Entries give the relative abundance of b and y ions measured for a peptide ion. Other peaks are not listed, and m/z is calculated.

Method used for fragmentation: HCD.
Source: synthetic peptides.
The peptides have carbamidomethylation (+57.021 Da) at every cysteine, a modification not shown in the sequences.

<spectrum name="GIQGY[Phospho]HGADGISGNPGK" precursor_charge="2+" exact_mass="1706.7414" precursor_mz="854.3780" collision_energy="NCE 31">
<Mz>147.113 171.113 204.134 299.171 301.187 356.193 415.230 472.251 555.270 559.283 599.223 676.785 704.288 705.296 729.389 736.281 769.325 781.325 793.303 825.867 844.416 864.340 915.453 972.474 979.367 1036.388 1109.533 1149.472 1236.505 1293.526 1352.563 1407.569 1409.585</Mz>
<rel_int>80 40 80 70 999 30 50 100 40 190 50 30 30 160 220 140 90 20 60 20 40 90 50 230 270 50 160 180 50 40 10 440 90</rel_int>
<label>"y1+" "b2+" "y2+" "b3+" "y3+" "b4+" "y4+" "y5+" "y12++" "y6+" "b5+" "y13++" "b14++" "y14++" "y8+" "b6+" "y15++" "b16++" "b7+" "y16++" "y9+" "b8+" "y10+" "y11+" "b9+" "b10+" "y12+" "b11+" "b12+" "b13+" "y13+" "b14+" "y14+"</label>
</spectrum>

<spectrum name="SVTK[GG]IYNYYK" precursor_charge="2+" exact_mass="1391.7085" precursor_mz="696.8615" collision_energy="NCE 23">
<Mz>147.113 187.108 288.155 310.176 473.239 530.293 553.287 587.282 603.811 643.377 653.346 750.346 806.441 863.430 920.484 1083.547 1105.568 1206.615 1246.610</Mz>
<rel_int>80 120 60 90 60 80 100 130 999 160 30 320 80 280 30 60 120 210 60</rel_int>
<label>"y1+" "b2+" "b3+" "y2+" "y3+" "b4+" "y7++" "y4+" "y8++" "b5+" "y9++" "y5+" "b6+" "y6+" "b7+" "b8+" "y7+" "y8+" "b9+"</label>
</spectrum>

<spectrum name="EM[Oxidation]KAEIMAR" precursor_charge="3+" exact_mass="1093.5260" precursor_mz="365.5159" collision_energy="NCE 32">
<Mz>175.119 189.102 246.156 377.197 409.731 476.217 490.281 605.260 619.323 690.360</Mz>
<rel_int>420 20 509 999 10 20 220 20 50 70</rel_int>
<label>"y1+" "y3++" "y2+" "y3+" "y7++" "b4+" "y4+" "b5+" "y5+" "y6+"</label>
</spectrum>

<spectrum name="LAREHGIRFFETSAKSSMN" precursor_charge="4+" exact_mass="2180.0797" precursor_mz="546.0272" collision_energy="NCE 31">
<Mz>133.061 185.128 264.101 304.169 332.680 409.896 438.165 452.911 467.272 470.272 486.593 540.807 566.260 610.992 614.341 637.297 640.003 678.862 683.683 690.006 724.329 729.386 772.902 787.885 808.421 825.377 872.468</Mz>
<rel_int>999 20 50 140 70 30 30 380 40 30 180 40 100 90 170 160 280 599 130 280 160 170 100 70 380 70 140</rel_int>
<label>"y1+" "b2+" "y2+" "b5++" "b6++" "b10+++" "y4+" "b11+++" "b8++" "b4+" "b12+++" "b9++" "y5+" "b16+++" "b10++" "y6+" "b17+++" "b11++" "b18+++" "y18+++" "y7+" "b12++" "b13++" "y14++" "b14++" "y8+" "b15++"</label>
</spectrum>

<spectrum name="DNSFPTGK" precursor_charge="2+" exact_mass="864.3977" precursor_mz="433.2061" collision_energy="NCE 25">
<Mz>147.113 201.621 204.134 230.077 305.182 317.109 375.693 402.235 549.303 636.335</Mz>
<rel_int>20 10 110 280 90 80 10 999 240 549</rel_int>
<label>"y1+" "y4++" "y2+" "b2+" "y3+" "b3+" "y7++" "y4+" "y5+" "y6+"</label>
</spectrum>

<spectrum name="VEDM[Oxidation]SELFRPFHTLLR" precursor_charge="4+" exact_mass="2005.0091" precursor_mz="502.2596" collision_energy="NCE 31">
<Mz>175.119 229.118 320.200 401.287 433.928 442.261 502.335 505.953 520.312 554.964 593.307 593.846 639.394 650.388 714.909 758.425 831.943 883.515</Mz>
<rel_int>80 180 40 70 30 40 270 50 110 60 90 370 30 500 370 999 60 90</rel_int>
<label>"y1+" "b2+" "y5++" "y3+" "y10+++" "y7++" "y4+" "y12+++" "y8++" "y13+++" "y14+++" "y9++" "y5+" "y10++" "y11++" "y12++" "y13++" "y7+"</label>
</spectrum>

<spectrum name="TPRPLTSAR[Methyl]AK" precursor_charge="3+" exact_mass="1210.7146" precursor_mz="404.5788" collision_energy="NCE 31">
<Mz>147.113 178.108 226.634 273.672 283.176 324.195 355.209 388.267 429.264 452.262 459.304 507.314 533.312 546.336 555.841 565.346 647.383 666.393 857.520</Mz>
<rel_int>20 10 70 100 50 60 120 30 30 20 180 110 20 549 999 270 220 30 90</rel_int>
<label>"y1+" "b3++" "b4++" "y5++" "b5++" "y6++" "b3+" "y3+" "y8++" "b4+" "y4+" "y9++" "b10++" "y5+" "y10++" "b5+" "y6+" "b6+" "y8+"</label>
</spectrum>

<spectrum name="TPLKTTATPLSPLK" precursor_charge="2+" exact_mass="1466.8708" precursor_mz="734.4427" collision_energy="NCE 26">
<Mz>147.113 199.108 312.192 357.250 440.287 444.282 541.334 556.322 578.850 604.848 635.392 642.382 654.419 683.919 713.419 755.466 814.467 826.503 927.551 1024.604 1028.599 1111.636 1156.694 1269.778 1321.773</Mz>
<rel_int>110 160 260 440 370 150 190 20 250 20 260 70 320 350 150 200 220 220 400 50 999 210 260 110 50</rel_int>
<label>"y1+" "b2+" "b3+" "y3+" "b4+" "y4+" "b5+" "b11++" "y11++" "b12++" "y12++" "b6+" "y6+" "y13++" "b7+" "y7+" "b8+" "y8+" "y9+" "b10+" "y10+" "b11+" "y11+" "y12+" "b13+"</label>
</spectrum>

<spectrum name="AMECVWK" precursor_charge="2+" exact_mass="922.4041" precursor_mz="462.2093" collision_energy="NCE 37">
<Mz>147.113 203.085 333.192 432.261 592.291 721.334 852.374</Mz>
<rel_int>480 190 999 190 230 290 20</rel_int>
<label>"y1+" "b2+" "y2+" "y3+" "y4+" "y5+" "y6+"</label>
</spectrum>

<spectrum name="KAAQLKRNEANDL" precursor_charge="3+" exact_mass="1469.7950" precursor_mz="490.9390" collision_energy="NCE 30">
<Mz>132.102 200.139 247.129 271.176 361.172 398.761 399.235 455.783 480.249 520.304 555.823 600.820 612.844 636.339 670.357 671.857 831.396</Mz>
<rel_int>370 20 320 20 20 10 30 20 50 90 230 10 500 120 999 370 20</rel_int>
<label>"y1+" "b2+" "y2+" "b3+" "y3+" "b7++" "b4+" "b8++" "y8++" "b9++" "b10++" "y10++" "b11++" "y11++" "b12++" "y12++" "y7+"</label>
</spectrum>